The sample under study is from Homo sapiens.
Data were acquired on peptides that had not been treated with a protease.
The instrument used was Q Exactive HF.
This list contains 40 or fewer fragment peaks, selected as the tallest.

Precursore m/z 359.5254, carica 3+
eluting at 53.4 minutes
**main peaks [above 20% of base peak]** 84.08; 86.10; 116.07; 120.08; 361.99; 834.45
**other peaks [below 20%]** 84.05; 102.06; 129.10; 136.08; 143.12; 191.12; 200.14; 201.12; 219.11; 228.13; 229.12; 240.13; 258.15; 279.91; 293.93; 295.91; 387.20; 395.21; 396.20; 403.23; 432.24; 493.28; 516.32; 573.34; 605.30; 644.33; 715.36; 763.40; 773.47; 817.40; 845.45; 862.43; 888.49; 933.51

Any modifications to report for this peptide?
None to report.

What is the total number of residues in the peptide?
Peptide length = 9 residues.

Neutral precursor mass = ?
With 1.00728 as the proton mass, (m/z − 1.00728) × 3 = 1075.554 Da.

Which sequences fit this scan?
KEKEEFAVP (confident)

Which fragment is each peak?
- imm E-H2O, 84.05
- imm K-NH3, 84.08
- imm E, 102.06
- y1, 116.07
- imm F, 120.08
- int. FA-CO, 191.12
- int. FA, 219.11
- b2-H2O, 240.13
- b2, 258.15
- b6-H2O²⁺, 387.20
- b6²⁺, 396.20
- b5, 644.33
- b7, 862.43

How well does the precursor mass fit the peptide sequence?
m/z calculated: 359.5256. Resulting error: -0.6 ppm.

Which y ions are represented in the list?
y1.

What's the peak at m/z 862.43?
The ion b7 accounts for m/z 862.43: the first 7 residues (KEKEEFA), charge 1+.

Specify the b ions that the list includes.
b2, b5, b6 and b7.